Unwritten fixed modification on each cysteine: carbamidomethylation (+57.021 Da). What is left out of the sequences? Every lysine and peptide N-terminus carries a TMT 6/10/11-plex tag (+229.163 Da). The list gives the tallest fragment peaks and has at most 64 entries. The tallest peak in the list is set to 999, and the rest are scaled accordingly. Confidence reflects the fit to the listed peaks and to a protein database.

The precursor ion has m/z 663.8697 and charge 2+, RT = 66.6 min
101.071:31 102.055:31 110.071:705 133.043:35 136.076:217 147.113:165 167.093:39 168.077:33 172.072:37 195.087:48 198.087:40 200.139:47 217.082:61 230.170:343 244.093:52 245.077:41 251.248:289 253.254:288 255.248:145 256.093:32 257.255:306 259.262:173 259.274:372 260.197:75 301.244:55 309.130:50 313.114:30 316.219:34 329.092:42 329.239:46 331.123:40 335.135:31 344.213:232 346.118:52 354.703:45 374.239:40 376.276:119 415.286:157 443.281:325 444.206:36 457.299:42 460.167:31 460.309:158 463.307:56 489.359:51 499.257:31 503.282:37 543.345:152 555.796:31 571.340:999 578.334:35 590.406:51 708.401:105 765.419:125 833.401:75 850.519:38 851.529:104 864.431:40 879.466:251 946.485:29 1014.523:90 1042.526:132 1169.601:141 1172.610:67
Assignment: VQYEDSK (highly likely, 90%)
Molecular formula: C53[13C]8H97N11[15N]2O19; Monoisotopic mass: 1325.7233 Da; Mass error: +1.2 ppm; Explained intensity: 13%; Neutral mass: 1325.725 Da; Residues the ladder does not order: Y3-E4
Ions assigned:
101.071 imm(Q)
102.055 imm(E)
136.076 imm(Y)
230.170 intact tag
301.244 a1
329.239 b1
376.276 y1
457.299 b2
463.307 y2
578.334 y3
864.431 b5

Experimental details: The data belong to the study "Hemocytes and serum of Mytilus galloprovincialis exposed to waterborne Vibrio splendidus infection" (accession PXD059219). Organism of origin: Mytilus galloprovincialis. Sample conditions: run type: fraction series; material: hemocytes; tmt mix: 5 control and 5 Vibrio splendidus infected pools; fraction: high pH fraction 3. Protease used: trypsin. Instrument used: LTQ Orbitrap Elite.